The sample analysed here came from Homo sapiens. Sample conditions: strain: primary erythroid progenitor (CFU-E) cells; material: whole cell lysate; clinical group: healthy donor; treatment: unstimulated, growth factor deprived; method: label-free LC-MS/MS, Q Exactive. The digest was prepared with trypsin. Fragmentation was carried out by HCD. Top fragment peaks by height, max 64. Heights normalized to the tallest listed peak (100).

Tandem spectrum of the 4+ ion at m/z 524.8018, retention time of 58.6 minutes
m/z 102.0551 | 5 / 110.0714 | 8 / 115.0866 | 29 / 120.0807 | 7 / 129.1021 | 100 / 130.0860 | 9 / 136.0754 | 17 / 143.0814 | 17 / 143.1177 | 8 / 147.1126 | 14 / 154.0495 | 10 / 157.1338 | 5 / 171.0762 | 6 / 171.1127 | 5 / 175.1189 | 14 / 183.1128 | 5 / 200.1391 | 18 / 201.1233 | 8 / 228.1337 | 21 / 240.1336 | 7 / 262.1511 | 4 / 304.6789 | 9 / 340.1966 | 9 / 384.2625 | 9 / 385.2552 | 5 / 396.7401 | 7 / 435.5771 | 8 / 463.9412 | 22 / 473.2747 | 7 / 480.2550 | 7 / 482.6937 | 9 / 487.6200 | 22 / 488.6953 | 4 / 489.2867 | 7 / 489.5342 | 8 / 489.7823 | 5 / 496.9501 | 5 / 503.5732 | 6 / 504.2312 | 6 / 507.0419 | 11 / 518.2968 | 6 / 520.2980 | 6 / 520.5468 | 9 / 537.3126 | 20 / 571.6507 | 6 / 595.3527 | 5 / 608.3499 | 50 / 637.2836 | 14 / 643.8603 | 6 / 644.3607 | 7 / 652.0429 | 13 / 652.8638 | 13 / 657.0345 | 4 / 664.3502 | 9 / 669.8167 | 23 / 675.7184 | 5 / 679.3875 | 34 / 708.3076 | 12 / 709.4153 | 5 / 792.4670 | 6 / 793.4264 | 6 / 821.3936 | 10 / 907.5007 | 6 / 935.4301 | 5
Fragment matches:
  147.1126 y1 +K
  537.3126 y4 +YRA
  608.3499 y5 +A
  304.6789 y5++
  679.3875 y6 +A
  340.1966 y6++
  792.4670 y7 +I
  396.7401 y7++
  907.5007 y8 +D
  518.2968 y9++ +K
  664.3502 y11++ +YE
  571.6507 y14+++ +KEK
  652.0429 y16+++ +KL
  489.2867 y16++++
  675.7184 y17+++ +A
  507.0419 y17++++
  143.0814 b2 +AA
  384.2625 b4 +KL
  385.2552 b7++ +KEK
  595.3527 b10++ +YEK
  652.8638 b11++ +D
  435.5771 b11+++
  709.4153 b12++ +I
  473.2747 b12+++
  496.9501 b13+++ +A
  129.1021 y1-H2O
  130.0860 y1-NH3
  200.1391 y2-H2O
  201.1233 y2-NH3
  643.8603 b11-H2O++
  644.3607 b11-NH3++
  115.0866 a2
  520.2980 p-H2O++++
  520.5468 p-NH3++++
  102.0551 immonium E
  136.0754 immonium Y
  489.5342 y16++++ isotope
  489.7823 y16++++ 2nd isotope
Assignment: AAKLKEKYEKDIAAYRAK
Certainty: firm, 99%
Intensity explained: 67% | Bond coverage: 11 of 17 | Precursor neutral mass: 2095.178 Da | Order taken from the database: K3-L4, K5-K7, Y8-E9, Y15-A17